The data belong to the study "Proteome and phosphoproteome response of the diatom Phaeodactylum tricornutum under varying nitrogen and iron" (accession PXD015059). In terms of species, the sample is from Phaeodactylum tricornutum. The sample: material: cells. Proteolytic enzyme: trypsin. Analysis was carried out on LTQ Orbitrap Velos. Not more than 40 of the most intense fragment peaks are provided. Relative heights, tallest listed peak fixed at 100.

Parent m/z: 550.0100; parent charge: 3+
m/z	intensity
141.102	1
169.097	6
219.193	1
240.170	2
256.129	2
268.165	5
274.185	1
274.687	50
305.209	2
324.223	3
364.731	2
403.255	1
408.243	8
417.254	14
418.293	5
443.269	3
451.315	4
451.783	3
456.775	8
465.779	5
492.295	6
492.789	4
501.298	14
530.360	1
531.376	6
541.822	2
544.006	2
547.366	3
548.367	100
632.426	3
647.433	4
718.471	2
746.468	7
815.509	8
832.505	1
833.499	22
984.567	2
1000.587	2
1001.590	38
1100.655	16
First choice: [iTRAQ8plex]-LLTNSPAVPK[iTRAQ8plex], probability 99%
Formula: C61[13C]14H130N18[15N]2O20
Precursor mass error: -6.0 ppm
Share of listed intensity explained: 77%
Protein match: Uncharacterized protein (PTTT1_LOCUS12891, A0A8J9S1Z5)
Measured neutral mass: 1647.008 Da
Fragment matches: 141.102 [int(PA-28)]; 169.097 [int(PA)]; 256.129 [int(SPA)]; 268.165 [int(PAV)]; 274.687 [y2^2]; 305.209 [whole tag]; 324.223 [y3^2]; 418.293 [b1]; 443.269 [y6-17^2]; 451.315 [y1]; 451.783 [y6^2]; 530.360 [y2-18]; 531.376 [b2]; 544.006 [p-18^3]; 548.367 [y2]; 632.426 [b3]; 647.433 [y3]; 718.471 [y4]; 746.468 [b4]; 833.499 [b5]; 984.567 [b7-17]; 1001.590 [b7]; 1100.655 [b8]